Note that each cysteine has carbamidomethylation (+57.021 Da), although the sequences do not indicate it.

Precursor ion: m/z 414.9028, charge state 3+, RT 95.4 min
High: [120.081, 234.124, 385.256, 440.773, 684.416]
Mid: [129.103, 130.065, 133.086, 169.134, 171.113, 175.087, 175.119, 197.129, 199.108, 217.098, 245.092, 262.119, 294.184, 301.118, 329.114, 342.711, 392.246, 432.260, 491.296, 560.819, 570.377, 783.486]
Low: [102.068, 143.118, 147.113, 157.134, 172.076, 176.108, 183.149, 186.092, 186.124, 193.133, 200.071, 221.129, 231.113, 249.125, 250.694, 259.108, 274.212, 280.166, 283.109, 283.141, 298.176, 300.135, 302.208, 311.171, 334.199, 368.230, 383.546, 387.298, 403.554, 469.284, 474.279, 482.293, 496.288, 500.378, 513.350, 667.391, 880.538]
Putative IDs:
#1 NFTPVNGKPIR, probability 99%
Modifications: none | Formula: C56H91N17O15 | Share of listed intensity explained: 72% | Precursor neutral mass: 1241.687 Da | Order taken from the database: N1-F2, P9-I10
Fragment ions: [(120.081, "imm F"), (169.134, "internal PV-CO"), (171.113, "internal TP-CO"), (175.119, "y1"), (186.124, "internal GK"), (193.133, "y3²⁺"), (197.129, "internal PV"), (199.108, "internal TP"), (221.129, "internal FT-CO"), (231.113, "internal FT-H2O"), (234.124, "a2"), (245.092, "b2-NH3"), (249.125, "internal FT"), (262.119, "b2"), (280.166, "internal TPV-H2O"), (294.184, "y8³⁺"), (298.176, "internal TPV"), (311.171, "internal PVN"), (334.199, "y6-NH3²⁺"), (342.711, "y6²⁺"), (368.230, "y3-NH3"), (385.256, "y3"), (392.246, "y7²⁺"), (432.260, "y8-NH3²⁺"), (440.773, "y8²⁺"), (482.293, "y9-H2O²⁺"), (491.296, "y9²⁺"), (496.288, "internal PVNGK"), (513.350, "y4"), (570.377, "y5"), (667.391, "y6-NH3"), (684.416, "y6"), (783.486, "y7"), (880.538, "y8")]

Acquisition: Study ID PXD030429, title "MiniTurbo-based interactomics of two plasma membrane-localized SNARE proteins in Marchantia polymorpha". The sample was taken from Marchantia polymorpha. The proteins had been digested by trypsin. The instrument in this experiment was Q Exactive; ions were fragmented by HCD.